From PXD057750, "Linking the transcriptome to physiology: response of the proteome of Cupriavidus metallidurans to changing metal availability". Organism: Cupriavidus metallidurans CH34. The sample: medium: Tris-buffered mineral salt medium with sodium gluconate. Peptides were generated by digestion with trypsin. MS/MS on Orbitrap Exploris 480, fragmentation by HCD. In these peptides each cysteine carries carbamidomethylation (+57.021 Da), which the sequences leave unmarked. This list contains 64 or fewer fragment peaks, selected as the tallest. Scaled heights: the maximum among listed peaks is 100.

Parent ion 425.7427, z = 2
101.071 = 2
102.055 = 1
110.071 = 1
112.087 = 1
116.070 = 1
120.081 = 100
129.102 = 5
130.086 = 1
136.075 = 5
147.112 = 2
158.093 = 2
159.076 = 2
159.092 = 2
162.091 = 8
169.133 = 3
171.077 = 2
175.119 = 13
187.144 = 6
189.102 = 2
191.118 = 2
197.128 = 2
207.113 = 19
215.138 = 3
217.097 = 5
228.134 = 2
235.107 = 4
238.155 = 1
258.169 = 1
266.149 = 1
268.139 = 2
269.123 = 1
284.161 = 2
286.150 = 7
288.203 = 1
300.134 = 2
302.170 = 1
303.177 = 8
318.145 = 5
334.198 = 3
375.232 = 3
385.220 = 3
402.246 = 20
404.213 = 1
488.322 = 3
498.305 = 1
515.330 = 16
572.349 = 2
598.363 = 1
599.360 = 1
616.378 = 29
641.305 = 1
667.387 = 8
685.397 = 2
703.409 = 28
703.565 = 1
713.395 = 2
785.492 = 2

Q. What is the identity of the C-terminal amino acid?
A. Arginine, symbol R.

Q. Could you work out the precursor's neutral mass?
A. 849.471 Da = 2 × (m/z − 1.00728).

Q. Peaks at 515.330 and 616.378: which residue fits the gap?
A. Gap: 101.048 | Match: threonine (T) | Residue mass: 101.048

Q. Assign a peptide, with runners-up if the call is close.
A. FSTLVQR - high, 99%

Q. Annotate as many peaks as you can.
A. 101.071 -> Imm-Q; 112.087 -> Imm-R-NH3; 120.081 -> Imm-F; 158.093 -> y1-NH3+; 175.119 -> y1+; 187.144 -> int. TL-CO; 197.128 -> int. TL-H2O; 207.113 -> a2+; 215.138 -> int. TL; 217.097 -> b2-H2O+; 228.134 -> int. VQ; 235.107 -> b2+; 258.169 -> y4++; 284.161 -> int. STL-H2O; 286.150 -> y2-NH3+; 302.170 -> int. STL; 303.177 -> y2+; 318.145 -> b3-H2O+; 385.220 -> y3-NH3+; 402.246 -> y3+; 498.305 -> y4-NH3+; 515.330 -> y4+; 598.363 -> y5-H2O+; 616.378 -> y5+; 685.397 -> y6-H2O+; 703.409 -> y6+

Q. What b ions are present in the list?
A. b2.

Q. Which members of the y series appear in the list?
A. y1, y2, y3, y4, y5 and y6.

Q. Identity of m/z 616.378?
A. mz=616.378; ion=y5+; description=the last 5 residues (TLVQR), charge 1+

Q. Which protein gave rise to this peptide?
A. Glutamine synthetase (glnA, Q1LLN5), residues 228 to 234.